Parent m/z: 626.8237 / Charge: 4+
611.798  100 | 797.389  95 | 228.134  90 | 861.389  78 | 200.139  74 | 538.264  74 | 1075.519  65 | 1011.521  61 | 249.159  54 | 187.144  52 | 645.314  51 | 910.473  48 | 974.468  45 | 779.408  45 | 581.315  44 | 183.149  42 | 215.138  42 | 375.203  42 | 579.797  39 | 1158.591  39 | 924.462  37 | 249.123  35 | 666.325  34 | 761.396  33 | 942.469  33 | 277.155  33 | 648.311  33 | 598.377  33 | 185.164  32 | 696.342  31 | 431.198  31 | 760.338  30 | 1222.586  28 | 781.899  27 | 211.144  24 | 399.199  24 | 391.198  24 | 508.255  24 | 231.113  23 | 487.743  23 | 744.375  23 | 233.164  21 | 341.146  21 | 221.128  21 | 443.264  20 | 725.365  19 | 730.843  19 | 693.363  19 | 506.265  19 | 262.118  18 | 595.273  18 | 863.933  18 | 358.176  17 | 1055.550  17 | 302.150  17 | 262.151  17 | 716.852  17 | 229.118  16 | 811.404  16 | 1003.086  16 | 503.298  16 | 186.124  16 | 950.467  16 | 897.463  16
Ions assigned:
y2 +SR: 262.151
y4 +M[Oxidation]V: 508.255
y5 +H: 645.314
y6 +D: 760.338
y7 +T: 861.389
y7^2+: 431.198
y8 +L: 974.468
y8^2+: 487.743
y9 +T: 1075.519
y9^2+: 538.264
y10 +F: 1222.586
y10^2+: 611.798
y12^2+ +NL: 725.365
y13^2+ +L: 781.899
b5: 666.325
b6 +L: 779.408
b7 +Y: 942.469
b8 +L: 1055.550
y5-64: 581.315
y6-64: 696.342
y7-64: 797.389
y7-64^2+: 399.199
y8-64: 910.473
y9-64: 1011.521
y9-64^2+: 506.265
y10-64: 1158.591
y10-64^2+: 579.797
y12-64^2+: 693.363
y12-17^2+: 716.852
b5-18: 648.311
b6-18: 761.396
b7-18: 924.462
a2: 249.123
TL-28 internal: 187.144
LN-28 internal: 200.139
TL internal: 215.138
LN internal: 228.134
LY-28 internal: 249.159
NF internal: 262.118
LY internal: 277.155
NFL internal: 375.203
YLN internal: 391.198
KNFL internal: 503.298
Call: EFKNFLYLNLFTLTDHM[Oxidation]VSR - 0.99
Formula: C116H174N28O32S | Calculated mass: 2503.2570 Da | Precursor error: +3.5 ppm | Intensity explained: 80% | Bond coverage: 12 of 19 | Protein's organism: Chlorobaculum tepidum | Residues the ladder does not order: E1-F5, N9-L10, M17-V18, S19-R20

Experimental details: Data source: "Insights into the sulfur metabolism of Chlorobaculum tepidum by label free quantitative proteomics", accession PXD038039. Sample: Chlorobaculum tepidum TLS. Recorded for this sample: material: whole cell lysate; time: 20 hours post incubation. Proteolysis was carried out with trypsin. MS/MS fragmentation: HCD.